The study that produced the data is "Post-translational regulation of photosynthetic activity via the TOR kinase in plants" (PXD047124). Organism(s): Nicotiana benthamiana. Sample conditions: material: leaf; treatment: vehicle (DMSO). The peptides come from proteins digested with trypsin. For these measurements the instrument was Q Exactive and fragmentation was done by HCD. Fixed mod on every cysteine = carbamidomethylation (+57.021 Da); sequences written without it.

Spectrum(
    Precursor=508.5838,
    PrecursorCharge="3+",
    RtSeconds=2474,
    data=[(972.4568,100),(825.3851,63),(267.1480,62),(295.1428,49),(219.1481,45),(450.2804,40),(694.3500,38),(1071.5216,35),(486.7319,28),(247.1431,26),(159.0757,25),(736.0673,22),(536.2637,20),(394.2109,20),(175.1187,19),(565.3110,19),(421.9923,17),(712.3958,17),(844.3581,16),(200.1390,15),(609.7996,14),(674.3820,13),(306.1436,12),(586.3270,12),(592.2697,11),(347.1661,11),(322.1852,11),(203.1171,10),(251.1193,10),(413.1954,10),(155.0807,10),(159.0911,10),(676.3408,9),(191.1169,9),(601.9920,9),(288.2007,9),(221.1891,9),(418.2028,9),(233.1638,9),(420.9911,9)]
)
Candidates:
1) SAFFVFMEDFRK (confidence 0.99)
Monoisotopic mass: 1522.7279 Da; Intensity explained: 70%; Backbone bonds with an ion: 8 of 11; Residues the ladder does not order: S1-A2, F10-K12
Matched peaks: 159.0757 b2; 219.1481 int FV-CO; 247.1431 int FV; 267.1480 int FF-CO; 295.1428 int FF; 306.1436 b3; 394.2109 int FFV; 413.1954 y6++; 450.2804 y3; 486.7319 y7++; 536.2637 y8++; 565.3110 y4; 609.7996 y9++; 676.3408 y5-H2O; 694.3500 y5; 825.3851 y6; 972.4568 y7; 1071.5216 y8